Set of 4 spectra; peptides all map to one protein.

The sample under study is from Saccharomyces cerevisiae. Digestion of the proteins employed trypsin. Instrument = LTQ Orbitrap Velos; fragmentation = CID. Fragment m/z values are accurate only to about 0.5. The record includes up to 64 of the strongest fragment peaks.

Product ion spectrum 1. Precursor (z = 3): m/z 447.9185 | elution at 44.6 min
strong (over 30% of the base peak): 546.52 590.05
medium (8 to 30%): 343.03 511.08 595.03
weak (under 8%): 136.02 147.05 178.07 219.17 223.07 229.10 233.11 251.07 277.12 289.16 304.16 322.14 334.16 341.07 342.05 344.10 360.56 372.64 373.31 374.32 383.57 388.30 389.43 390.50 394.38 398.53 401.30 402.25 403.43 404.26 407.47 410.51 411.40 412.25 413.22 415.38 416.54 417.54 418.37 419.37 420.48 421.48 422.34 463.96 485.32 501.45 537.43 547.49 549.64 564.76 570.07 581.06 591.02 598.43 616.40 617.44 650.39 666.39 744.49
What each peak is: [(289.16, "y3"), (388.30, "y4"), (501.45, "y5"), (616.40, "y6"), (744.49, "y7"), (511.08, "y9²⁺"), (546.52, "y10²⁺"), (590.05, "y11²⁺"), (251.07, "b2"), (485.32, "b4"), (233.11, "b2-H2O"), (304.16, "b3-H2O"), (389.43, "y4 13C"), (617.44, "y6 13C")]
Best hit: YSAYIKDLVAAK [0.99]

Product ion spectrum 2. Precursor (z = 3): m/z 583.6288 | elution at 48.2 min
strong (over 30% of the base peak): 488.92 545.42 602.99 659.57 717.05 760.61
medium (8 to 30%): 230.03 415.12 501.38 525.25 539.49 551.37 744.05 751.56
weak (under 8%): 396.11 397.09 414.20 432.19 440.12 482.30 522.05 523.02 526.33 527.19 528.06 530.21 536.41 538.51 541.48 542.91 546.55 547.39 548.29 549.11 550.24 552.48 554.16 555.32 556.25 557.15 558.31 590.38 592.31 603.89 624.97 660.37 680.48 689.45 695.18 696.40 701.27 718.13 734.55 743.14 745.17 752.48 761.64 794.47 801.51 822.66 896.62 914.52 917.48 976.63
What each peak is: [(976.63, "y8"), (488.92, "y8²⁺"), (602.99, "y10²⁺"), (659.57, "y11²⁺"), (717.05, "y12²⁺"), (760.61, "y13²⁺"), (230.03, "b2"), (432.19, "b4"), (751.56, "y13-H2O²⁺"), (501.38, "y13-H2O³⁺"), (539.49, "y14-H2O³⁺"), (415.12, "b4-NH3"), (545.42, "y9²⁺ or y14³⁺")]
Best hit: DNSDIDIPLAHHFVR [0.99]

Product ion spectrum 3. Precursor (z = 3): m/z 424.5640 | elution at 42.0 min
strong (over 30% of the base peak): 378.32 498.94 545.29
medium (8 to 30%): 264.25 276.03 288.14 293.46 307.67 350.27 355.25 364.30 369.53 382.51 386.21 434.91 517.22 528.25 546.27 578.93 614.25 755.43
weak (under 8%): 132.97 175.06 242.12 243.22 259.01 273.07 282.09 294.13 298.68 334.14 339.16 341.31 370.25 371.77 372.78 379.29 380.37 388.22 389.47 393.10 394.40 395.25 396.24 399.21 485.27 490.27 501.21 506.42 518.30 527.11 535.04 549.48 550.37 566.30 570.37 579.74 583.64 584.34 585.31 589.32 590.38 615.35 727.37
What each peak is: [(175.06, "y1"), (288.14, "y2"), (545.29, "y4"), (755.43, "y6"), (378.32, "y6²⁺"), (434.91, "y7²⁺"), (498.94, "y8²⁺"), (578.93, "y9²⁺"), (276.03, "b2"), (517.22, "b4"), (614.25, "b5"), (307.67, "b5²⁺"), (727.37, "b6"), (364.30, "b6²⁺"), (399.21, "y3-H2O"), (528.25, "y4-NH3"), (355.25, "b6-H2O²⁺"), (386.21, "b3-H2O or y9³⁺"), (518.30, "b4 13C"), (546.27, "y4 13C"), (615.35, "b5 13C")]
Best hit: DC[+57.0215]KIPLQELR [0.99]

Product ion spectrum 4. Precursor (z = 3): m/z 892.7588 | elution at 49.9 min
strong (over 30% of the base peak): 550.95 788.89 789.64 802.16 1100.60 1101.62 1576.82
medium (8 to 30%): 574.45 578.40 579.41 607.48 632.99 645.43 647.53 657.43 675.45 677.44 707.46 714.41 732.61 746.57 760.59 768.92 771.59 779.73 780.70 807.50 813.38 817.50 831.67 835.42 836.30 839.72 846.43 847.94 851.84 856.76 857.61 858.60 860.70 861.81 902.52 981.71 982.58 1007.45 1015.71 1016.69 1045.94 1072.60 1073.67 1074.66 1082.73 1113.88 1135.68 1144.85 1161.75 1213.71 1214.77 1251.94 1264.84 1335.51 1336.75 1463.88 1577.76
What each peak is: [(574.45, "y5"), (645.43, "y6"), (746.57, "y7"), (1100.60, "y10"), (550.95, "y10²⁺"), (1213.71, "y11"), (607.48, "y11²⁺"), (771.59, "y14²⁺"), (835.42, "y15²⁺"), (1015.71, "y18²⁺"), (1113.88, "y20²⁺"), (807.50, "b7"), (732.61, "b13²⁺"), (1576.82, "b14"), (788.89, "b14²⁺"), (1144.85, "b21²⁺"), (1251.94, "b23²⁺"), (1135.68, "b10 or b21-H2O²⁺"), (1101.62, "y10 13C"), (1577.76, "b14 13C")]
Best hit: FTDSPVC[+57.0215]SLQEAQLPQETANADVR [0.99]

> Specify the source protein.
Rho-GTPase-activating protein RGD3 (RGD3, P38870).

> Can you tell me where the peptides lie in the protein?
DCKIPLQELR (114-123), YSAYIKDLVAAK (141-152), FTDSPVCSLQEAQLPQETANADVR (440-463), DNSDIDIPLAHHFVR (660-674).

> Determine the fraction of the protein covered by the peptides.
They cover 8% of the protein, 61 of its 785 residues.